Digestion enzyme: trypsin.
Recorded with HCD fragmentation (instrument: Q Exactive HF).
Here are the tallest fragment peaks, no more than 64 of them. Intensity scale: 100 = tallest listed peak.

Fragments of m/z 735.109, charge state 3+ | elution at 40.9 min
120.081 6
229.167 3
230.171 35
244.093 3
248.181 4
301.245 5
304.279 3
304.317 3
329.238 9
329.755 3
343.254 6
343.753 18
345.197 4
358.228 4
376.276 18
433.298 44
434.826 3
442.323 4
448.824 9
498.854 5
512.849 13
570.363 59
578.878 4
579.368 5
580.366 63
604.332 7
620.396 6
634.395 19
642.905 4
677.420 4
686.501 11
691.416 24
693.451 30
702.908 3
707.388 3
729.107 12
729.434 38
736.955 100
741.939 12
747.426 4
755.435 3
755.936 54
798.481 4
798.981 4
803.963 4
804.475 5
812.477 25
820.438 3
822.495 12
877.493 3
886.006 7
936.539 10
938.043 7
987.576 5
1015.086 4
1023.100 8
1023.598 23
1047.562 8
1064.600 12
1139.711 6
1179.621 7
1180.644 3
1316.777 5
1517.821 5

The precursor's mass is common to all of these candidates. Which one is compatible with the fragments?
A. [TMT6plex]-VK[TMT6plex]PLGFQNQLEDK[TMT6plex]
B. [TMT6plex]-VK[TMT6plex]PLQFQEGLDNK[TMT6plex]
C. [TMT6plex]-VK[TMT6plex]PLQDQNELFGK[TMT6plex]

Answer: C
The number of matched b and y ions is 7 for A, 9 for B and 22 for C.

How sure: near certain, 99%
Labelled peaks: 580.366 y3; 570.363 b6++; 755.936 b9++; 433.298 y2; 729.434 prec-NH3+++; 230.171 whole tag; 693.451 y4; 812.477 b10++; 691.416 b8++; 634.395 b7++; 343.753 b2++; 376.276 y1; 512.849 b5++; 729.107 prec-H2O+++; 1064.600 y7; 822.495 y5; 686.501 b2; 936.539 y6; 448.824 b4++; 329.238 b1; 1047.562 y7-NH3; 1179.621 y8; 886.006 b11++; 938.043 y12++; 1139.711 b6; 120.081 imm(F); 1517.821 y11; 301.245 a1; 804.475 y5-H2O; 747.426 b9-NH3++; 803.963 b10-NH3++; 244.093 internal QD; 877.493 b11-NH3++